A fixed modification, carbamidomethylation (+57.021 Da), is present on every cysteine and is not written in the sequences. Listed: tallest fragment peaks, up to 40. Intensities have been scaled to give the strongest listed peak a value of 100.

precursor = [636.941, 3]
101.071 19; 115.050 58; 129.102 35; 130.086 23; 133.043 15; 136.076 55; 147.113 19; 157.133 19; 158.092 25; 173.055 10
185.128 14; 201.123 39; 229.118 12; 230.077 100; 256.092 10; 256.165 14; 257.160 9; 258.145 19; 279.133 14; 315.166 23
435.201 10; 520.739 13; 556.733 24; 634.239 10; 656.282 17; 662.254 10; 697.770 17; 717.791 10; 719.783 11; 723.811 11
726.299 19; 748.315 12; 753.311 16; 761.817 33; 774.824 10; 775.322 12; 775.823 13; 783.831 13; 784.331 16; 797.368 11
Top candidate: GGDLAAIYTPDAQYCQK with a calcium ion in place of two protons (+37.947 Da); the site is not settled, probability 0.40; or other, probability 0.60
Peak assignments:
* 101.071 = immonium Q
* 115.050 = b2
* 129.102 = y1-H2O
* 130.086 = y1-NH3
* 133.043 = immonium C(cam)
* 136.076 = immonium Y
* 147.113 = y1
* 157.133 = int(LA-CO)
* 173.055 = int(GD)
* 185.128 = int(LA)
* 201.123 = int(DL-CO)
* 229.118 = int(DL)
* 230.077 = b3
* 256.165 = int(LAA)
* 257.160 = y2-H2O
* 258.145 = y2-NH3
* 435.201 = y3
* 748.315 = y12²⁺
* 774.824 = y13-H2O²⁺
* 775.322 = y13-NH3²⁺
* 775.823 = y13-NH3²⁺ M+1
* 783.831 = y13²⁺
* 784.331 = y13²⁺ M+1
* 797.368 = y6

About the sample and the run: The sample was obtained from Mus musculus. Sample details: strain: CD1; material: plasma; extract: heparin-bound fraction; health: normal pancreas. Proteins were proteolysed with trypsin. The mass spectrometer was Q Exactive.